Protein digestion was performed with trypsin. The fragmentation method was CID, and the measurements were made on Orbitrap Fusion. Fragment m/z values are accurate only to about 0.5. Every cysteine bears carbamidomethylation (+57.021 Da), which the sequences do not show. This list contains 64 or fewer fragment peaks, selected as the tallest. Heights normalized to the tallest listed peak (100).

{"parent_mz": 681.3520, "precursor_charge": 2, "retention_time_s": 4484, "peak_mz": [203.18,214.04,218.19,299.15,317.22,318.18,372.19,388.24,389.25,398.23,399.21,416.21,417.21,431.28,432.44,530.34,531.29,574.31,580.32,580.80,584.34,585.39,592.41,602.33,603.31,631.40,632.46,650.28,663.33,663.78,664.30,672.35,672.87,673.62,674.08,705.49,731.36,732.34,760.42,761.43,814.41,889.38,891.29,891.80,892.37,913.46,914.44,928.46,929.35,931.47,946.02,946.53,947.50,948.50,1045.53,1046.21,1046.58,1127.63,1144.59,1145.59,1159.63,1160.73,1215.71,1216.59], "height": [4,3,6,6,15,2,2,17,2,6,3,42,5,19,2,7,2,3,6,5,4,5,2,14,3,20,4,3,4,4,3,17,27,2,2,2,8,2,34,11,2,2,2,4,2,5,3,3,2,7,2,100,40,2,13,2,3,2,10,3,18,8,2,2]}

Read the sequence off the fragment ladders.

The precursor appears at m/z 681.3520 with charge 2+; its neutral mass is 1360.689 Da.

The y series goes from the C-terminus, and its starting value is water plus a proton (19.018):
y2 218.19: +199.17 = possibly A + K/Q (order not shown)
y4 431.28: +213.09 = possibly G + R, or N + V (order not shown)
y5 530.34: +99.06 = V
y6 631.40: +101.06 = T
y7 760.42: +129.02 = E
y8 946.53: +186.11 = W
y10 1159.63: +213.10 = possibly G + R, or N + V (order not shown)
MH+ - last y ion: 202.07 = possibly A + M, or D + S, or T + T (order not shown)

Reading from the N-terminal end, the b series starts at a proton (1.007):
b2 203.18: +202.17 = possibly A + M, or D + S, or T + T (order not shown)
b4 416.21: +213.03 = possibly G + R, or N + V (order not shown)
b5 602.33: +186.12 = W
b6 731.36: +129.03 = E
b8 931.47: +200.11 = possibly A + E, or L/I + S, or T + V (order not shown)
b10 1144.59: +213.12 = possibly G + R, or N + V (order not shown)
b11 1215.71: +71.12 = A
Step from the final b ion to the whole peptide (MH+ - H2O): 127.98 = K/Q

Partial sequence: {202.17}{213.03}WETV{213.12}A(K/Q).

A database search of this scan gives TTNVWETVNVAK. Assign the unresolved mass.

Gap 202.17 -> TT (202.095)
Gap 213.03 -> NV (213.111)
Gap 213.12 -> NV (213.111)
Total: 1360.699 Da calculated, 1360.689 Da from the precursor.

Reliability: 99%
Marked peaks: 203.18 [b_2]; 218.19 [y_2]; 299.15 [b_3-H2O]; 317.22 [y_3 or b_3]; 388.24 [a_4]; 398.23 [b_4-H2O]; 416.21 [b_4]; 417.21 [b_4 M+1]; 431.28 [y_4]; 432.44 [y_4 M+1]; 530.34 [y_5]; 531.29 [y_5 M+1]; 574.31 [a_5]; 580.32 [y_10++]; 584.34 [b_5-H2O]; 585.39 [b_5-NH3]; 602.33 [b_5]; 603.31 [b_5 M+1]; 631.40 [y_6]; 632.46 [y_6 M+1]; 672.35 [precursor-H2O++]; 731.36 [b_6]; 732.34 [b_6 M+1]; 760.42 [y_7]; 761.43 [y_7 M+1]; 814.41 [b_7-H2O]; 913.46 [b_8-H2O]; 928.46 [y_8-H2O]; 929.35 [y_8-H2O M+1]; 931.47 [b_8]; 946.53 [y_8]; 947.50 [y_8 M+1]; 1045.53 [b_9 or y_9]; 1144.59 [b_10]; 1145.59 [b_10 M+1]; 1159.63 [y_10]; 1160.73 [y_10 M+1]; 1215.71 [b_11]